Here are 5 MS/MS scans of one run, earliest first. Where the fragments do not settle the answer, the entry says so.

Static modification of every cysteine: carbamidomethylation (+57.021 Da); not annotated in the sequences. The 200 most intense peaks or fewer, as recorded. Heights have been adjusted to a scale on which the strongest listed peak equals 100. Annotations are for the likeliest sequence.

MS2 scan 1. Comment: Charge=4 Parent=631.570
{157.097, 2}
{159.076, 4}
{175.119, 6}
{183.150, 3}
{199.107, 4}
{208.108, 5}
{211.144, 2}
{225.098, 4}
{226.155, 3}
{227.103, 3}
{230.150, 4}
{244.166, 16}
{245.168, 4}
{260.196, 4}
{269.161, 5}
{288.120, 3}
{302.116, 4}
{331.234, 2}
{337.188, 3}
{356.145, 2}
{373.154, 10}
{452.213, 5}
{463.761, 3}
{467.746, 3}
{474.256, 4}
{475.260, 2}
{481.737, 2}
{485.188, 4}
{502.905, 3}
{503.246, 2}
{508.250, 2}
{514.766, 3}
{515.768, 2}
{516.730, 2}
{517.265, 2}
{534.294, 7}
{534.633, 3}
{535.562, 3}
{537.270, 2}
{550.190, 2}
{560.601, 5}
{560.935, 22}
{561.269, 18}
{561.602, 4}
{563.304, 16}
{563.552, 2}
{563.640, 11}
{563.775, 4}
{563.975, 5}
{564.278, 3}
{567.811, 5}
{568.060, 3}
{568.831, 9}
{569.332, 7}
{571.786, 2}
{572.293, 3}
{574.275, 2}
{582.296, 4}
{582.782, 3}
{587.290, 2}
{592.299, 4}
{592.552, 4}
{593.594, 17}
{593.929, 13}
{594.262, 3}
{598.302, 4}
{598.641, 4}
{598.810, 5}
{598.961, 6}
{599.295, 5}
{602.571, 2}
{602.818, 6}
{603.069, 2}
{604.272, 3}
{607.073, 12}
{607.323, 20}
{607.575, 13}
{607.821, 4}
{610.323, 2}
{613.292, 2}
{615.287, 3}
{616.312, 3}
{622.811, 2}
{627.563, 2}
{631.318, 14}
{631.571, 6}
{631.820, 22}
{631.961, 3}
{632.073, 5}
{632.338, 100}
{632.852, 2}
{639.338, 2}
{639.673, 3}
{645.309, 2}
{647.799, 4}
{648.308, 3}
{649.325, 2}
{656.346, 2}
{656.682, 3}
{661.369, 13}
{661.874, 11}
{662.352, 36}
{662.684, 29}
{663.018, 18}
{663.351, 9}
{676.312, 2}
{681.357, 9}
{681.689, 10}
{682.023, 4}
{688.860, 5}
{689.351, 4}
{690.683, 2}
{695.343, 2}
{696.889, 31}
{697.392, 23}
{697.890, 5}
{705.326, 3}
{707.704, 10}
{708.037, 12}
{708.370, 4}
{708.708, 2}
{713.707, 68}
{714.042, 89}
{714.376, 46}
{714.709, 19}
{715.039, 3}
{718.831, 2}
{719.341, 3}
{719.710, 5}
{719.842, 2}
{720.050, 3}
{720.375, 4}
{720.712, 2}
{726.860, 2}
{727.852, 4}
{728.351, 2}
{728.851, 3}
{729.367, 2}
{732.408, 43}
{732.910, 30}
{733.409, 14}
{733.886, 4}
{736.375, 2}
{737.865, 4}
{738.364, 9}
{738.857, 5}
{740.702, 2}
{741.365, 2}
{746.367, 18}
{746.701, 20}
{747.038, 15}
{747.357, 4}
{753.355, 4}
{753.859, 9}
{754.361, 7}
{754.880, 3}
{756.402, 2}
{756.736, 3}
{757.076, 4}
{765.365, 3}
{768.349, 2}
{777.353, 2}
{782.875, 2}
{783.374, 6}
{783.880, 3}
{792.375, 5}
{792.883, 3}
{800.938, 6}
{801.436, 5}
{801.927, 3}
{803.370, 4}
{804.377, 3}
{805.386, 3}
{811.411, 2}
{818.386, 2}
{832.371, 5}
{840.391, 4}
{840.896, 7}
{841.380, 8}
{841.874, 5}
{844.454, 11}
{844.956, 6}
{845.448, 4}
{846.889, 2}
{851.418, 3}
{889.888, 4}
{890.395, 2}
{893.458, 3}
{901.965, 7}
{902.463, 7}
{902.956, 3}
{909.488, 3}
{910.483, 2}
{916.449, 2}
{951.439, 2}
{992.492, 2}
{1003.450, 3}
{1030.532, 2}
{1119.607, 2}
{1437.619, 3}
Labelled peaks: 159.076 is b2 | 175.119 is y1 | 269.161 is b3-H2O | 337.188 is y6++ | 463.761 is y8++ | 481.737 is b10-H3PO4++ | 534.294 is y15+++ | 534.633 is y15+++ isotope | 550.190 is internal PGS[+79.9663]LD | 563.304 is y16+++ | 563.640 is y16+++ isotope | 563.975 is y16+++ 2nd isotope | 568.831 is y10++ | 569.332 is y10++ isotope | 607.073 is prec-H3PO4++++ | 607.323 is prec-H3PO4++++ isotope | 607.575 is prec-H3PO4++++ 2nd isotope | 607.821 is prec-H3PO4++++ 3rd isotope | 631.571 is prec++++ | 639.338 is y18+++ | 639.673 is y18+++ isotope | 661.369 is y12++ | 661.874 is y12++ isotope | 696.889 is y13++ | 697.392 is y13++ isotope | 697.890 is y13++ 2nd isotope | 732.408 is y14++ | 732.910 is y14++ isotope | 733.409 is y14++ 2nd isotope | 746.367 is y21+++ | 746.701 is y21+++ isotope | 747.038 is y21+++ 2nd isotope | 800.938 is y15++ | 801.436 is y15++ isotope | 844.454 is y16++ | 844.956 is y16++ isotope | 893.458 is y17-NH3++ | 901.965 is y17++ | 902.463 is y17++ isotope | 909.488 is y8-NH3
Possible sequences:
1. GTKPGS[+79.9663]LDSHAAGQPLPRPSVSQR: likely, 80%
2. GT[+79.9663]KPGSLDSHAAGQPLPRPSVSQR: long shot, 20%
These differ only in where the modification sits.

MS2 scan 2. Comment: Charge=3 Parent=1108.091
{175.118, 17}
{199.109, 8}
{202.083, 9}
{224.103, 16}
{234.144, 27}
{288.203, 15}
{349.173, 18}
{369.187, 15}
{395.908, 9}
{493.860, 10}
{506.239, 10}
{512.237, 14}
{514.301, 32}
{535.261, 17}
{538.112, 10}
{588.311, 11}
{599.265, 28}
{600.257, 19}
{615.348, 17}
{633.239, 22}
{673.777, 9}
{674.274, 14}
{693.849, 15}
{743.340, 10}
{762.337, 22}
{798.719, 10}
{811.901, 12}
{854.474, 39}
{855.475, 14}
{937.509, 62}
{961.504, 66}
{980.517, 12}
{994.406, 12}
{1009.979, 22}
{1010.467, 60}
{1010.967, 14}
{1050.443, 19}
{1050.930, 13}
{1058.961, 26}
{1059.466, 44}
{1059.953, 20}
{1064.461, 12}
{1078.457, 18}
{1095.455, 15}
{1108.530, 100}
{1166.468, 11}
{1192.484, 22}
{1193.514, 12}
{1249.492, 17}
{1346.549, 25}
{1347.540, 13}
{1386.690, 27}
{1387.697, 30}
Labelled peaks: 202.083 is internal GGS | 234.144 is y2 | 349.173 is y3 | 512.237 is y4 | 599.265 is y5 | 600.257 is b6 | 673.777 is y14++ | 674.274 is y14++ isotope | 762.337 is y6 | 994.406 is b10 | 1078.457 is y10 | 1192.484 is y12 | 1249.492 is y13 | 1346.549 is y14
Possible sequences:
1. GYGHGQGSYSSYSNSYNS[+79.9663]PGGGGGSDYSYDSK: long shot, 25%
2. GYGHGQGSYSS[+79.9663]YSNSYNSPGGGGGSDYSYDSK: long shot, 10%
3. GYGHGQGSYSSY[+79.9663]SNSYNSPGGGGGSDYSYDSK: long shot, 10%
4. GYGHGQGSYSSYS[+79.9663]NSYNSPGGGGGSDYSYDSK: long shot, 10%
5. none of these: toss-up, 45%
These differ only in where the modification sits.

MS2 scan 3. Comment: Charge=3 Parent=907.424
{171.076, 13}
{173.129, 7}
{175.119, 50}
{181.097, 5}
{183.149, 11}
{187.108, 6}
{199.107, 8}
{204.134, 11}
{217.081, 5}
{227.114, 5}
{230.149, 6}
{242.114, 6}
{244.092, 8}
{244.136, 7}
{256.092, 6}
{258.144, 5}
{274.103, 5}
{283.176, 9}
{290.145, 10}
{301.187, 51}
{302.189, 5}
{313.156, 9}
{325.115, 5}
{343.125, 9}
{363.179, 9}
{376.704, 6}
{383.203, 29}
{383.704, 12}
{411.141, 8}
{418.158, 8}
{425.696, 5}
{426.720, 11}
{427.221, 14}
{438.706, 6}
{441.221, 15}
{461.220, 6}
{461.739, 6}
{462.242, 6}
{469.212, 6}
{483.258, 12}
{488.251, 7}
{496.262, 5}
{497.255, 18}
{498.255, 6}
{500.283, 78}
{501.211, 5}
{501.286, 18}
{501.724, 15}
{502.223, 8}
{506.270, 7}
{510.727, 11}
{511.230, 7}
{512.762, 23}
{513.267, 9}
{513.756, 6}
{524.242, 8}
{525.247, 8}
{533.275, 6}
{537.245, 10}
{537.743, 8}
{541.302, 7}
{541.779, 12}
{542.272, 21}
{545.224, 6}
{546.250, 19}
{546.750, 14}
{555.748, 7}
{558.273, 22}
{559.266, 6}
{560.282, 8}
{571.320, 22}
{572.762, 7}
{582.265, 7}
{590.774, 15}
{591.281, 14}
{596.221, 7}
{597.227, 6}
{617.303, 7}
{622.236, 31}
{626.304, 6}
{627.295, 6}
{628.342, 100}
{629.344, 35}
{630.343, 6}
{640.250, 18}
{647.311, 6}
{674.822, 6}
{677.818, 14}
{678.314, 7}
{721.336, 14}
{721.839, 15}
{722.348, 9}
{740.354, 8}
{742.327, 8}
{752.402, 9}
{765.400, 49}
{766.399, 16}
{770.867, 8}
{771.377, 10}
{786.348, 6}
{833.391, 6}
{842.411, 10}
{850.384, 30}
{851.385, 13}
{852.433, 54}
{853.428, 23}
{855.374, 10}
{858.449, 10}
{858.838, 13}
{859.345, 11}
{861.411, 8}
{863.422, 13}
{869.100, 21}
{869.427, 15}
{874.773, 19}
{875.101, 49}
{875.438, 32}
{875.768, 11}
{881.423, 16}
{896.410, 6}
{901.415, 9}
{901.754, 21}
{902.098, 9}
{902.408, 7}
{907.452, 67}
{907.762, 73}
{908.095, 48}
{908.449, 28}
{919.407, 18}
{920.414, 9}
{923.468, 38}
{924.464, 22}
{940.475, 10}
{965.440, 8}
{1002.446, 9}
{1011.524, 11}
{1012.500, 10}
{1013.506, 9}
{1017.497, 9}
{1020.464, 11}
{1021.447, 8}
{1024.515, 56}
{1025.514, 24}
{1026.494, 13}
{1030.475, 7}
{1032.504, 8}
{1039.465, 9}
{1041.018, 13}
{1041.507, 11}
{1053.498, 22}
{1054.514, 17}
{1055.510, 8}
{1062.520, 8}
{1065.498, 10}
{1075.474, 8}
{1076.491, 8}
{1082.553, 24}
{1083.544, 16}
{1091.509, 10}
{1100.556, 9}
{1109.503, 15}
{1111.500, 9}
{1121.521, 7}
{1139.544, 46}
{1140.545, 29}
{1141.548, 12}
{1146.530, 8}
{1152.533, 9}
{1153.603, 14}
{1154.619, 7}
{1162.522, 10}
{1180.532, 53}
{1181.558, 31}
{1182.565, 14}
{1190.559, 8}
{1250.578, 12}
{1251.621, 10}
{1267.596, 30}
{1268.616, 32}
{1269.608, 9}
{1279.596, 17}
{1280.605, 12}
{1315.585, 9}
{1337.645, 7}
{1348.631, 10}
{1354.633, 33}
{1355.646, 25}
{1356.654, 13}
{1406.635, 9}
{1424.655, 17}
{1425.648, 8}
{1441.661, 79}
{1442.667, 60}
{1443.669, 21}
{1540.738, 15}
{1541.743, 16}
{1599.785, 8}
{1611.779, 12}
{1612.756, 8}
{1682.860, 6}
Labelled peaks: 175.119 is y1 | 181.097 is internal TP-H2O | 187.108 is internal VS | 199.107 is internal TP | 217.081 is internal DT | 227.114 is b2-NH3 | 244.092 is internal QD | 258.144 is internal AVS | 290.145 is y2 | 363.179 is internal HGAP | 376.704 is b7-H3PO4++ | 383.203 is y7++ | 383.704 is y7++ isotope | 411.141 is b3 | 418.158 is internal SSQD | 425.696 is b7++ | 426.720 is y8++ | 441.221 is b4-H3PO4 | 469.212 is b8++ | 483.258 is y4-NH3 | 500.283 is y4 | 501.286 is y4 isotope | 506.270 is b10-H3PO4++ | 510.727 is b9-H2O++ | 511.230 is b9-H2O++ isotope | 512.762 is y10++ | 513.267 is y10++ isotope | 541.302 is internal PLSTAA | 541.779 is b11-H3PO4++ | 542.272 is b5-H3PO4 | 546.250 is b10-H2O++ | 546.750 is b10-H2O++ isotope | 571.320 is y5 | 582.265 is b11-NH3++ | 590.774 is b11++ | 591.281 is b11++ isotope | 622.236 is b5-H2O | 628.342 is y6 | 629.344 is y6 isotope | 630.343 is y6 2nd isotope | 640.250 is b5 | 674.822 is b13-H2O++ | 677.818 is y13++ | 678.314 is y13++ isotope | 721.336 is y14++ | 721.839 is y14++ isotope | 752.402 is b7-H3PO4 | 765.400 is y7 | 766.399 is y7 isotope | 770.867 is y15++ | 833.391 is y17-NH3++ | 850.384 is b7 | 851.385 is b7 isotope | 852.433 is y8 | 853.428 is y8 isotope | 874.773 is prec-H3PO4+++ | 875.101 is prec-H3PO4+++ isotope | 875.438 is prec-H3PO4+++ 2nd isotope | 875.768 is prec-H3PO4+++ 3rd isotope | 901.415 is prec-H2O+++ | 901.754 is prec-NH3+++ | 919.407 is b8-H2O | 920.414 is b8-H2O isotope | 923.468 is y9 | 924.464 is y9 isotope | 940.475 is b9-H3PO4 | 1011.524 is b10-H3PO4 | 1024.515 is y10 | 1025.514 is y10 isotope | 1026.494 is b21-H3PO4++ | 1032.504 is y21-NH3++ | 1041.018 is y21++ | 1075.474 is b21++ | 1082.553 is b11-H3PO4 | 1109.503 is b10 | 1121.521 is y11-H2O | 1139.544 is y11 | 1140.545 is y11 isotope | 1141.548 is y11 2nd isotope | 1152.533 is a11 | 1162.522 is b11-H2O | 1180.532 is b11 | 1250.578 is y12-NH3 | 1267.596 is y12 | 1279.596 is b12 | 1280.605 is b12 isotope | 1348.631 is b13-H2O | 1354.633 is y13 | 1355.646 is y13 isotope | 1356.654 is y13 2nd isotope | 1424.655 is y14-NH3 | 1425.648 is y14-NH3 isotope | 1441.661 is y14 | 1442.667 is y14 isotope | 1443.669 is y14 2nd isotope | 1540.738 is y15 | 1541.743 is y15 isotope | 1611.779 is y16
Possible sequences:
1. SRS[+79.9663]QTPLSTAAVSSQDTASHGAPLDR: likely, 80%
2. S[+79.9663]RSQTPLSTAAVSSQDTASHGAPLDR: long shot, 5%
3. none of these: long shot, 15%
These differ only in where the modification sits.

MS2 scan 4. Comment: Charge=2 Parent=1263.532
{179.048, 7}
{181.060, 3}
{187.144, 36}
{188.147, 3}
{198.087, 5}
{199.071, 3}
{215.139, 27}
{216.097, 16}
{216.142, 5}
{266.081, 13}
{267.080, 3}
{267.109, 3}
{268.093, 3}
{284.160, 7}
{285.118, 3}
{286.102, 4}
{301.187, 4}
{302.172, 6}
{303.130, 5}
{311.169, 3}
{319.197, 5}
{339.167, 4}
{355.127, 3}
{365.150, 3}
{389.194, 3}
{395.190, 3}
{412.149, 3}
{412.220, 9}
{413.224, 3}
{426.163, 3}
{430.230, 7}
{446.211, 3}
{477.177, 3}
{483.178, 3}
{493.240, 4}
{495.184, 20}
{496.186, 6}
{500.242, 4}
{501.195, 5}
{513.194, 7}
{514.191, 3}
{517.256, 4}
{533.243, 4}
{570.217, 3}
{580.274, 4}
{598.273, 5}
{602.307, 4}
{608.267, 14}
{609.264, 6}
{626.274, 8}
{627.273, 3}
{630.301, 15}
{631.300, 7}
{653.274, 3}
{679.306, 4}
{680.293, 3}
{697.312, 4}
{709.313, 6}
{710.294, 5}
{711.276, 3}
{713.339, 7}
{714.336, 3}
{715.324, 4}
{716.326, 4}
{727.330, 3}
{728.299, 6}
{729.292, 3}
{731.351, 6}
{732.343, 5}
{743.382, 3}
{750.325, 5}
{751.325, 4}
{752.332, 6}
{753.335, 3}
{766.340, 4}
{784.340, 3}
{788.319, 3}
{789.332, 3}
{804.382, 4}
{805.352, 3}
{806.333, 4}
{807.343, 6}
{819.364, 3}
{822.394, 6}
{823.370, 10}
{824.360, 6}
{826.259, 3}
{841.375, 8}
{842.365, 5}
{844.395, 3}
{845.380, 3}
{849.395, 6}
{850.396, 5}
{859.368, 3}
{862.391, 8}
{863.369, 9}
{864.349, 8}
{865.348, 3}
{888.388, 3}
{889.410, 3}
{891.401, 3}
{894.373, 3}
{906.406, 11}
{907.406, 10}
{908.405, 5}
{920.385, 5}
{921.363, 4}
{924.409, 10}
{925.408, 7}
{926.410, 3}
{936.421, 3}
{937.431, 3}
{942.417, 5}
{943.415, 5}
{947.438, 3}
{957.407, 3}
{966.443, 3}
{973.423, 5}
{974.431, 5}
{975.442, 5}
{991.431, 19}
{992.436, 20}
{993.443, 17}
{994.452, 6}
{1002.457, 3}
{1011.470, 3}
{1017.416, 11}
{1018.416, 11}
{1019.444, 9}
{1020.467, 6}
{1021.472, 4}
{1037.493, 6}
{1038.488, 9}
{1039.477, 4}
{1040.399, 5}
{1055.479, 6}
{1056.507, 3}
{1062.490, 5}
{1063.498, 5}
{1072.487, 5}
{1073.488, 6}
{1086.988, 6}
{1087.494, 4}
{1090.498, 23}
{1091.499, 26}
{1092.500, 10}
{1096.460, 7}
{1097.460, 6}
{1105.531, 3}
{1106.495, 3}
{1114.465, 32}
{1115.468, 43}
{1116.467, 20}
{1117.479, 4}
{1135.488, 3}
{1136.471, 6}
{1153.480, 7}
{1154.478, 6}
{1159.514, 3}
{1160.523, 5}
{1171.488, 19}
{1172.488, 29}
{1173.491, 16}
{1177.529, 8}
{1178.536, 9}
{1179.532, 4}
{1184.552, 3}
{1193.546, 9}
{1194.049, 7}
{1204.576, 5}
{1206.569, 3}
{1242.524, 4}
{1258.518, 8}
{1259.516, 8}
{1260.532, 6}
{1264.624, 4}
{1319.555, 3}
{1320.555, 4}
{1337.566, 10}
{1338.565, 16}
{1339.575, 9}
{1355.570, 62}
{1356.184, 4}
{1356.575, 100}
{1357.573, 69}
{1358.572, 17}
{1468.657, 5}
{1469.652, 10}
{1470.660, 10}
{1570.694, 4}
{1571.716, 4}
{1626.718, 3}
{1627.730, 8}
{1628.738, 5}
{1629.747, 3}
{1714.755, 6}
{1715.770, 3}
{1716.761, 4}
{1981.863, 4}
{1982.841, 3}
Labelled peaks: 179.048 is y1 | 187.144 is a2 | 188.147 is a2 isotope | 215.139 is b2 | 216.142 is b2 isotope | 266.081 is y2 | 284.160 is b3-H2O | 285.118 is internal SQS-H2O | 302.172 is b3 | 303.130 is internal SQS | 339.167 is internal PSGP | 365.150 is y3 | 389.194 is internal PPGH | 412.220 is b4-H2O | 413.224 is b4-H2O isotope | 430.230 is b4 | 493.240 is internal PSGPPG | 517.256 is b5 | 653.274 is internal PGHTME | 715.324 is b7-H2O | 942.417 is b19-H2O++ | 1017.416 is y9 | 1018.416 is y9 isotope | 1040.399 is b10-H2O | 1096.460 is y10-H2O | 1097.460 is y10-H2O isotope | 1114.465 is y10 | 1115.468 is y10 isotope | 1116.467 is y10 2nd isotope | 1117.479 is y10 3rd isotope | 1153.480 is b11-H2O | 1154.478 is b11-H2O isotope | 1171.488 is b11 | 1258.518 is y12 | 1259.516 is y12 isotope | 1337.566 is b13-H2O | 1355.570 is b13 | 1356.575 is b13 isotope | 1357.573 is b13 2nd isotope | 1358.572 is b13 3rd isotope | 1468.657 is y14 | 1626.718 is y16
Possible sequences:
1. TLSQSSES[+79.9663]GTLPSGPPGHTMEVSC: toss-up, 55%
2. TLSQSSESGT[+79.9663]LPSGPPGHTMEVSC: long shot, 20%
3. TLSQSS[+79.9663]ESGTLPSGPPGHTMEVSC: long shot, 20%
These differ only in where the modification sits.

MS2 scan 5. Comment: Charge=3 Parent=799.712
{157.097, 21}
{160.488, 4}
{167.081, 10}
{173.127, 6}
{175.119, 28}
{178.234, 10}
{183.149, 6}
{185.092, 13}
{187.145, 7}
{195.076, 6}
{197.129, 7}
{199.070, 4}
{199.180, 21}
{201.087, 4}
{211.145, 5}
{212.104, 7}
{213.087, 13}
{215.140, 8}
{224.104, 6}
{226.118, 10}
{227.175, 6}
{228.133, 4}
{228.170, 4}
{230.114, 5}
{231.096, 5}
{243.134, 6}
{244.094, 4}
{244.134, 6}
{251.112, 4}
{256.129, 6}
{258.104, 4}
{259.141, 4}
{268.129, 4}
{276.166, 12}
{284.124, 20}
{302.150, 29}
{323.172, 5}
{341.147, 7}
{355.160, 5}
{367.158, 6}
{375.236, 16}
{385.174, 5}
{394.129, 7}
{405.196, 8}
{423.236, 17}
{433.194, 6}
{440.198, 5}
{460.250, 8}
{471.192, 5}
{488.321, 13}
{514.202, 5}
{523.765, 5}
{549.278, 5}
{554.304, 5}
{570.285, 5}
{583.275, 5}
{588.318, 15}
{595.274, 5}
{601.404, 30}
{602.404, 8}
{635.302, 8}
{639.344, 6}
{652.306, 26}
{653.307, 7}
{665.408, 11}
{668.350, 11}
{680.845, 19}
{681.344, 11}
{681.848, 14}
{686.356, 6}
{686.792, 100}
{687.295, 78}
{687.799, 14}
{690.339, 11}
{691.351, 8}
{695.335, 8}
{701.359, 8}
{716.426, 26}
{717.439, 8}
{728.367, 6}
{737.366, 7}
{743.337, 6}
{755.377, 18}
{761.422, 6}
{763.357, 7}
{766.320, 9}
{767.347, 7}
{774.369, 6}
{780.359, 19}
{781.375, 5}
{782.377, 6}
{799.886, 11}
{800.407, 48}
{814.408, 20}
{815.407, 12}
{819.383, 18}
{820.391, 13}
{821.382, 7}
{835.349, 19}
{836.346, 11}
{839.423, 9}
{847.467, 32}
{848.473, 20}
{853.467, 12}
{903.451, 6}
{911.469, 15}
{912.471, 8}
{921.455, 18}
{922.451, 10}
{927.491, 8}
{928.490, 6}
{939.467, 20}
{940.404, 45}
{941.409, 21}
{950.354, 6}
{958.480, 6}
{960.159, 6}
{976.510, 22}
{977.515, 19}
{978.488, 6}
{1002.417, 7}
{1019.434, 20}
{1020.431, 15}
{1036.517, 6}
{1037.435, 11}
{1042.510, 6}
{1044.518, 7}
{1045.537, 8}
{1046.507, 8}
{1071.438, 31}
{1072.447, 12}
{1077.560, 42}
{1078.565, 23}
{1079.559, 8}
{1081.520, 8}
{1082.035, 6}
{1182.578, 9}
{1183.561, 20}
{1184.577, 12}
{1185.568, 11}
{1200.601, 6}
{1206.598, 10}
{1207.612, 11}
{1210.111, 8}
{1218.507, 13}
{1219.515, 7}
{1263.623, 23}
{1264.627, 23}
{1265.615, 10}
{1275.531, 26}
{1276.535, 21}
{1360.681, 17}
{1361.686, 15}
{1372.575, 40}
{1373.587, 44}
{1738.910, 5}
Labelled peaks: 175.119 is y1 | 259.141 is y2-NH3 | 276.166 is y2 | 284.124 is internal PGE | 375.236 is y3 | 385.174 is internal PGET | 488.321 is y4 | 554.304 is b5-H3PO4 | 601.404 is y5 | 602.404 is y5 isotope | 668.350 is b6-H3PO4 | 680.845 is y12++ | 681.344 is y12++ isotope | 681.848 is y12++ 2nd isotope | 716.426 is y6 | 755.377 is b7-H3PO4 | 766.320 is b6 | 835.349 is b7-H2O | 836.346 is b7-H2O isotope | 847.467 is y7 | 848.473 is y7 isotope | 921.455 is y17-NH3++ | 939.467 is b9-H3PO4 | 976.510 is y8 | 977.515 is y8 isotope | 1019.434 is b9-H2O | 1020.431 is b9-H2O isotope | 1036.517 is b10-H3PO4 | 1037.435 is b9 | 1077.560 is y9 | 1078.565 is y9 isotope | 1206.598 is y10 | 1207.612 is y10 isotope | 1263.623 is y11 | 1264.627 is y11 isotope | 1360.681 is y12 | 1361.686 is y12 isotope
Possible sequences:
1. SRQS[+79.9663]LNSPSPGETEMDLLVTR: toss-up, 45%
2. SRQSLNS[+79.9663]PSPGETEMDLLVTR: long shot, 30%
3. S[+79.9663]RQSLNSPSPGETEMDLLVTR: long shot, 20%
These differ only in where the modification sits.
Further peaks fit a co-eluting peptide: IIPGFMCQGGDFTR/2 at m/z 799.88, with 227.175 is b2 | 423.236 is y3 | 652.306 is y6 | 780.359 is y7 | 819.383 is b7 | 1071.438 is y9 | 1218.507 is y10 | 1275.531 is y11 | 1372.575 is y12

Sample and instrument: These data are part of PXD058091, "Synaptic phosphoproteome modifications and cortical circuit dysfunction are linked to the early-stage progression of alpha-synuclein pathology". Species sampled: Mus musculus. Experimental condition: strain: C57; material: sensorimotor cortex homogenate; treatment: alpha-synuclein preformed fibrils; time: 3 months post-injection; extract: phosphopeptide enrichment (PolyMAC). Protein digestion was performed with trypsin. Recorded with HCD fragmentation (instrument: Orbitrap Fusion Lumos).